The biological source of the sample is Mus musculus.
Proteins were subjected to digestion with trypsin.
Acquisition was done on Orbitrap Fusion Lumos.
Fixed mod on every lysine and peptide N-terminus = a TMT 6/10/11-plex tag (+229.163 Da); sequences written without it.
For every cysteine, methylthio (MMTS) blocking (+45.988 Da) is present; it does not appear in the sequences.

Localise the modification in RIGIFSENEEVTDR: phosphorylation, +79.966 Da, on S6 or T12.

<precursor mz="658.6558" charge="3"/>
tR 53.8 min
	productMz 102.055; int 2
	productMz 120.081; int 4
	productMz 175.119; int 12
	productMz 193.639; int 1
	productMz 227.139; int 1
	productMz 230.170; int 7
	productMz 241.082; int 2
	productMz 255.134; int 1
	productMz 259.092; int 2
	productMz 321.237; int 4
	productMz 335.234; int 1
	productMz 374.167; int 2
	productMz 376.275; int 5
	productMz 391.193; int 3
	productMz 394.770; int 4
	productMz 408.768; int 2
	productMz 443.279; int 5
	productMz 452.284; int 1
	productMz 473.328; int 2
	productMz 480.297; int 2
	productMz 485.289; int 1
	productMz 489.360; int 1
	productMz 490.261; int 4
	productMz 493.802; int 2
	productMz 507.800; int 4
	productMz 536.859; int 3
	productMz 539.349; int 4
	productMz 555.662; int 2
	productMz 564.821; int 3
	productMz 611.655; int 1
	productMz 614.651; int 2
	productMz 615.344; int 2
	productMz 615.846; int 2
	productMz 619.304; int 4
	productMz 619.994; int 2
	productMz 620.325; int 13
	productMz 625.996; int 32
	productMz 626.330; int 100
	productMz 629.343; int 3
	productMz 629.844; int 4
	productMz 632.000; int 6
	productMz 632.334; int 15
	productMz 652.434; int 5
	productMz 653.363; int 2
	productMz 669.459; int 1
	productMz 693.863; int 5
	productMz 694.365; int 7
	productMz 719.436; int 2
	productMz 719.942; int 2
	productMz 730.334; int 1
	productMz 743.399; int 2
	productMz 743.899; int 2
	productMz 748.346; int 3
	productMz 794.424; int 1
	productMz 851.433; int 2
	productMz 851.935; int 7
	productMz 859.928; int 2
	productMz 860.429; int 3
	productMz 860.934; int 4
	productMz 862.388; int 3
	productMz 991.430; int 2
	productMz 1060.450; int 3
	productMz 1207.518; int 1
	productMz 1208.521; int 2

The position is S6, as in RIGIFS[+79.9663]ENEEVTDR. S6, not T12, is consistent with y4 at 490.261, y5 at 619.304 and y7 at 862.388.

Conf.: 99%
Ions assigned: y1 at 175.119; y3 at 391.193; y4 at 490.261; y5 at 619.304; y6 at 748.346; y7 at 862.388; y8 at 991.430; b1^2 at 193.639; b4 at 669.459; b4^2 at 335.234; b5^2 at 408.768; y3-17 at 374.167; y6-18 at 730.334; y9-98 at 1060.450; y10-98 at 1207.518; b3-17 at 539.349; b4-17 at 652.434; b6-98^2 at 443.279; b7-98^2 at 507.800; b8-98^2 at 564.821; b9-98^2 at 629.343; b10-98^2 at 693.863; b11-98^2 at 743.399; b13-98^2 at 851.433; parent-98^3 at 625.996; imm. E at 102.055; imm. F at 120.081; whole tag at 230.170; b9-98^2 M+1 at 629.844; b10-98^2 M+1 at 694.365; b11-98^2 M+1 at 743.899; y10-98 M+1 at 1208.521